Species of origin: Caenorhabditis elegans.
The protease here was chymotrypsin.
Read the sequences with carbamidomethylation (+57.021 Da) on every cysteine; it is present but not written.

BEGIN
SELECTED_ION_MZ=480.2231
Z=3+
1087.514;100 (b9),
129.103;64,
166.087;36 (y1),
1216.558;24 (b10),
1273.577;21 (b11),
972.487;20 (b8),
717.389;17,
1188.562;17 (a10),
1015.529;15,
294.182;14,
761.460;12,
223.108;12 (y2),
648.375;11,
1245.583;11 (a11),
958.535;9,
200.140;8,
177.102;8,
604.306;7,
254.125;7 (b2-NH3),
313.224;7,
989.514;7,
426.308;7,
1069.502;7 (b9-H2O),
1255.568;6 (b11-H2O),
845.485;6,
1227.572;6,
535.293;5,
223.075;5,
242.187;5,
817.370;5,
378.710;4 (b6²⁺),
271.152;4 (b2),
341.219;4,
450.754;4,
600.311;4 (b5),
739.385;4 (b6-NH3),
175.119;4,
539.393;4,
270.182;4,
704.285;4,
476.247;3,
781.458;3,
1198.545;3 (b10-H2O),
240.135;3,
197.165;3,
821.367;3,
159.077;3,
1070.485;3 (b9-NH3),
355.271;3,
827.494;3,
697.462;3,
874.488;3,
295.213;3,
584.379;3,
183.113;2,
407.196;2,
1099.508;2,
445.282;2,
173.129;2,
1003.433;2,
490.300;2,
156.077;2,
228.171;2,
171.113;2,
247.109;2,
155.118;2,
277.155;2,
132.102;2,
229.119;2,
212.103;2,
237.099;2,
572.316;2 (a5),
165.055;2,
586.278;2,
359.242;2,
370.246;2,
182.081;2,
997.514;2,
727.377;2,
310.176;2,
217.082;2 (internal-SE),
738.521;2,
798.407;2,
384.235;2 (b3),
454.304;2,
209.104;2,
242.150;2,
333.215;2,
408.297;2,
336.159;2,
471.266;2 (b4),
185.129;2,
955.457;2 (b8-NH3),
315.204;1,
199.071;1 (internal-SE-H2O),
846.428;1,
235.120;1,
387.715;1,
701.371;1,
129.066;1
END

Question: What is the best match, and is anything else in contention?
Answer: NRISERTDDEGF
Estimated probability: 0.99

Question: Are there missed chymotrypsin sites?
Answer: None.

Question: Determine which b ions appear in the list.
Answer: b2, b3, b4, b5, b6, b8, b9, b10 and b11.